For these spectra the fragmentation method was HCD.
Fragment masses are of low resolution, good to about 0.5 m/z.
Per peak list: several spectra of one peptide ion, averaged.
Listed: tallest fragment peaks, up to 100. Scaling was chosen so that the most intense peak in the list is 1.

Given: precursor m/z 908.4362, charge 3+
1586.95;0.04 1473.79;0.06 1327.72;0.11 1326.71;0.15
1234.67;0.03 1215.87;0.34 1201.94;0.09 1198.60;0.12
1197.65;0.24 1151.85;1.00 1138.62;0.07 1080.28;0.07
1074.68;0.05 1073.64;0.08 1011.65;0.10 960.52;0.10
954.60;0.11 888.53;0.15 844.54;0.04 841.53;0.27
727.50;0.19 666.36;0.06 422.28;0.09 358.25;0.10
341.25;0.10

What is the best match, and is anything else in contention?
RQEAIENLGADEFLISRDEDQM[Oxidation]K
Conf.: almost certain
Competing matches: none

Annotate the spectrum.
422.28 -> y3, 666.36 -> y5, 727.50 -> b6, 841.53 -> b7, 954.60 -> b8, 1011.65 -> b9, 1197.65 -> b11, 1326.71 -> b12, 1473.79 -> b13, 1586.95 -> b14, 1151.85 -> b20²⁺, 1215.87 -> b21²⁺, 1198.60 -> b11 13C, 1327.72 -> b12 13C